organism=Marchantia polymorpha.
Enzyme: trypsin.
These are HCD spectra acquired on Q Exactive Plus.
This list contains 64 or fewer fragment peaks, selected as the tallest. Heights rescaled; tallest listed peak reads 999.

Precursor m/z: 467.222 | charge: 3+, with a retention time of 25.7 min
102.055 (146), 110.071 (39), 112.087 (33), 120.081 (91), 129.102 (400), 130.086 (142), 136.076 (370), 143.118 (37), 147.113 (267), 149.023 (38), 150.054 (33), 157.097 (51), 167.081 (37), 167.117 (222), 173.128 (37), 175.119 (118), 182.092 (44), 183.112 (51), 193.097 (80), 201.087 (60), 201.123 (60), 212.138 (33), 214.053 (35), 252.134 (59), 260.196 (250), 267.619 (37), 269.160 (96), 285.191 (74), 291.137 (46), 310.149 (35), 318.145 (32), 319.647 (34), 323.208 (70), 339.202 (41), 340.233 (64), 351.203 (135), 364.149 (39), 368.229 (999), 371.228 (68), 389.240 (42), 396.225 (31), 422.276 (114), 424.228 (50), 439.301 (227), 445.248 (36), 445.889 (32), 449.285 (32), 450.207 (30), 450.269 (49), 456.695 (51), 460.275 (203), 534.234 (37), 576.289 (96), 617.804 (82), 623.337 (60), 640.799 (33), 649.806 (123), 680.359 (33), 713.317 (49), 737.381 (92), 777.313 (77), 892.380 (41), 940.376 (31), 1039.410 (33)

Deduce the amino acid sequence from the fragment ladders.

The neutral mass calculated from the precursor m/z 467.222 and charge 3+ is 1398.644 Da.

Reading the y ions from the C-terminus, with water plus a proton (19.018) as the start:
y1 147.113: +128.095 = K
y2 260.196: +113.083 = L/I
y3 389.240: +129.044 = E
y4 460.275: +71.035 = A
y5 623.337: +163.062 = Y
y6 680.359: +57.022 = G
y7 737.381: +57.022 = G
Step from the last y ion to MH+: 662.27 = residues left unassigned

Reading from the N-terminal end, the b series starts at a proton (1.007):
b? 534.234: +533.227 = residues left unassigned
b? 777.313: +243.079 = a gap that fits D + Q, or E + N (order open)
b? 940.376: +163.063 = Y

Given the precursor mass, the b ion at 534.234 and the y ion at 737.381 break bonds that are 129.04 apart: E

What the steps support is <533.227>EGGYAELK; they leave the rest open. L stands for leucine or isoleucine, which have the same mass.

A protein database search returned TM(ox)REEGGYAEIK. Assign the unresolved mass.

533.227 = TM(ox)RE (calculated 533.227)
Its calculated mass is 1398.645 Da, and the precursor gives 1398.644.

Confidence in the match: 99%
Marked peaks: 102.055 (immonium E) | 112.087 (immonium R-NH3) | 129.102 (y1-H2O) | 130.086 (y1-NH3) | 136.076 (immonium Y) | 147.113 (y1) | 260.196 (y2) | 267.619 (b4²⁺) | 364.149 (int(YAE)) | 371.228 (y3-H2O) | 389.240 (y3) | 445.889 (parent-CH4SO³⁺) | 460.275 (y4) | 534.234 (b4) | 576.289 (y10²⁺) | 617.804 (y11-CH4SO²⁺) | 623.337 (y5) | 640.799 (y11-H2O²⁺) | 649.806 (y11²⁺) | 680.359 (y6) | 713.317 (b7-CH4SO) | 737.381 (y7) | 777.313 (b7) | 940.376 (b8)